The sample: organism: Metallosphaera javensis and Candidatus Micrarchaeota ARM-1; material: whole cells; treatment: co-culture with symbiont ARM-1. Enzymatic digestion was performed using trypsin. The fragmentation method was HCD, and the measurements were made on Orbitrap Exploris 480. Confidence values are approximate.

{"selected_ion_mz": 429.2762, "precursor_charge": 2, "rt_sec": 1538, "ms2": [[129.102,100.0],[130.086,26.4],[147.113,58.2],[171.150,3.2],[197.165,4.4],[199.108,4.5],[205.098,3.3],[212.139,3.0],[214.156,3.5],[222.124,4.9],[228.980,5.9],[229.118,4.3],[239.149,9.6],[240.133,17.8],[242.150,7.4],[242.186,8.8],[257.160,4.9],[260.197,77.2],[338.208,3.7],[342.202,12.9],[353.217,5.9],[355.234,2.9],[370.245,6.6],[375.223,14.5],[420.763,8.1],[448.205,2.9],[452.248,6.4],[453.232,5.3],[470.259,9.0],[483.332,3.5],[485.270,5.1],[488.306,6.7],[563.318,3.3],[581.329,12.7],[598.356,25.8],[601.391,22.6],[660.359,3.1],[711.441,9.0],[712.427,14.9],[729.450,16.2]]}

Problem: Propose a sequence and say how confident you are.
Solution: KGAIIDIK
Estimated confidence: 99%

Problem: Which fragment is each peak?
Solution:
129.10,y(1)-H2O+
130.09,y(1)-NH3+
147.11,y(1)+
229.12,internal-ID
239.15,b(3)-H2O+
240.13,b(3)-NH3+
242.15,internal-GAI
242.19,y(2)-H2O+
257.16,b(3)+
260.20,y(2)+
342.20,internal-IID
353.22,b(4)-NH3+
355.23,internal-GAII
370.25,b(4)+
375.22,y(3)+
420.76,precursor-NH3++
483.33,b(5)+
488.31,y(4)+
581.33,b(6)-NH3+
598.36,b(6)+
601.39,y(5)+
711.44,b(7)+
712.43,y(7)-NH3+
729.45,y(7)+